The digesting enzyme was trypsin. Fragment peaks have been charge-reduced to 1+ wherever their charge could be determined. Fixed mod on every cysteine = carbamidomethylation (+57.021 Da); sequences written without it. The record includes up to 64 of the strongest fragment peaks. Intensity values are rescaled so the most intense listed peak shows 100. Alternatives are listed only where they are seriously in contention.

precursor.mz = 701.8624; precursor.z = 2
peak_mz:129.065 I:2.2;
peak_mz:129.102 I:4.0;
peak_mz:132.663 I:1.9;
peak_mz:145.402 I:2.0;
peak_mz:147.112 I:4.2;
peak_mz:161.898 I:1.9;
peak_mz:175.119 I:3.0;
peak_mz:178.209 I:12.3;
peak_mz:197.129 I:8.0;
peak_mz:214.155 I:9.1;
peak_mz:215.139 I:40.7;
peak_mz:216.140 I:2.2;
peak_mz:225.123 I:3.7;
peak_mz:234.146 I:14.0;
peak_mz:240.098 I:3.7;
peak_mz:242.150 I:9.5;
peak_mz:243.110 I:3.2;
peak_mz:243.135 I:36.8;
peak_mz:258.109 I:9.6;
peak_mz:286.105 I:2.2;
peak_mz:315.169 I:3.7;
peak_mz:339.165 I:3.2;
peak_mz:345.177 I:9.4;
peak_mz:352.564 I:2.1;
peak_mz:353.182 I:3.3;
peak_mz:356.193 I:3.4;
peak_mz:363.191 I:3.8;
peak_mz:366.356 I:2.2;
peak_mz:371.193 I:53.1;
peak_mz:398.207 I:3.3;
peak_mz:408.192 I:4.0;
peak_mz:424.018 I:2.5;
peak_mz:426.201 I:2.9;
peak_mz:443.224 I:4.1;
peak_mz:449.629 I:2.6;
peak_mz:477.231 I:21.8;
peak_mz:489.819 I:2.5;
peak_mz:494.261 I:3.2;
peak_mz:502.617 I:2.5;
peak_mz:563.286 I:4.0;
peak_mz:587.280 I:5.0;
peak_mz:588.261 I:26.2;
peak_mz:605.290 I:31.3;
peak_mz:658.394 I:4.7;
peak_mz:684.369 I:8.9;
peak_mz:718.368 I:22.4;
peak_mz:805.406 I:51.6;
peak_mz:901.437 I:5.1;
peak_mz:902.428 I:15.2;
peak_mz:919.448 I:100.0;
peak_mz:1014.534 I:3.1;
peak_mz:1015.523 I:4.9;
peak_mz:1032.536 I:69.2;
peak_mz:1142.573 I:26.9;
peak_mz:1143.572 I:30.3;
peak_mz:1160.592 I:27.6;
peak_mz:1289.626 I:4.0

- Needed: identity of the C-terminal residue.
  Residue: lysine (K).

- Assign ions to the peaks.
  147.112 (y1) | 234.146 (y2) | 363.191 (y3) | 477.231 (y4) | 605.290 (y5) | 718.368 (y6) | 805.406 (y7) | 919.448 (y8) | 1032.536 (y9) | 1160.592 (y10) | 1289.626 (y11) | 243.135 (b2) | 371.193 (b3) | 129.102 (y1-H2O) | 345.177 (y3-H2O) | 587.280 (y5-H2O) | 588.261 (y5-NH3) | 901.437 (y8-H2O) | 902.428 (y8-NH3) | 1014.534 (y9-H2O) | 1142.573 (y10-H2O) | 1143.572 (y10-NH3) | 225.123 (b2-H2O) | 353.182 (b3-H2O) | 215.139 (a2) | 214.155 (int(QL-CO)) | 240.098 (int(EQ-H2O)) | 242.150 (int(QL)) | 243.110 (int(QN)) | 258.109 (int(EQ)) | 315.169 (int(LNS)) | 356.193 (int(QLN)) | 443.224 (int(QLNS))

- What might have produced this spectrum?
  LEQLNSIQNESK
Confidence: 99%
Next best: n/a

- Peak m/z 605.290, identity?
  The m/z 605.290 peak is y5, meaning the last 5 residues (QNESK), charge 1+.

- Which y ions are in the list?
  y1, y2, y3, y4, y5, y6, y7, y8, y9, y10 and y11.